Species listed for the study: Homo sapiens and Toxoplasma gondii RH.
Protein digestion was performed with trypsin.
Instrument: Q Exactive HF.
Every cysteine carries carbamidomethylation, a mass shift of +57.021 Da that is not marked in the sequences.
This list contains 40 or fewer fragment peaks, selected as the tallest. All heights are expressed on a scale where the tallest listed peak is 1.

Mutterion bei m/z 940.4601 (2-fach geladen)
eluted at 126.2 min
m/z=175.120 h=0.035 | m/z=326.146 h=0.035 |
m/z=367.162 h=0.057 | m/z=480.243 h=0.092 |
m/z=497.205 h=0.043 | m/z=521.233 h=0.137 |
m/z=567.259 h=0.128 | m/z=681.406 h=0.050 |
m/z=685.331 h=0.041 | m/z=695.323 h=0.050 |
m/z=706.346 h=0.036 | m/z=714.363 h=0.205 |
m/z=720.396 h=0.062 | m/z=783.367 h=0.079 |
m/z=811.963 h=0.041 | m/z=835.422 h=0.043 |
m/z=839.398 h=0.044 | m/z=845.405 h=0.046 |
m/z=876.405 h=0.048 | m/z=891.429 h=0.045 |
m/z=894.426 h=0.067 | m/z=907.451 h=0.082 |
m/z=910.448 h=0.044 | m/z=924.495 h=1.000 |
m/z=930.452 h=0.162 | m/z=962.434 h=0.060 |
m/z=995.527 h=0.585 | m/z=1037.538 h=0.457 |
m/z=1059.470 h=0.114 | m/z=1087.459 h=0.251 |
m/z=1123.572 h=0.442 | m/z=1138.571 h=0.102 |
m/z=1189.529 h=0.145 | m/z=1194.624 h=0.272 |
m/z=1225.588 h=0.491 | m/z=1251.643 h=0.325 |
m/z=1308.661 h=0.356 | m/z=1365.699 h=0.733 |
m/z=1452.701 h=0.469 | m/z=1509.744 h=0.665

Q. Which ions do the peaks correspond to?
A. [(175.120, "y1 +R"), (714.363, "y6"), (924.495, "y8 +PI"), (995.527, "y9 +A"), (1123.572, "y10 +Q"), (1194.624, "y11 +A"), (1251.643, "y12 +G"), (1308.661, "y13 +G"), (1365.699, "y14 +G"), (1452.701, "y15 +S"), (1509.744, "y16 +G"), (907.451, "y8-NH3"), (497.205, "b7-H2O")]

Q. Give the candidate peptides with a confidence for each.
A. GGQGAGSGGGAQAPIFSFGTR (0.99)

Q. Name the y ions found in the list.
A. y1, y6, y8, y9, y10, y11, y12, y13, y14, y15 and y16.

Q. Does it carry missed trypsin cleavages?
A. None were missed.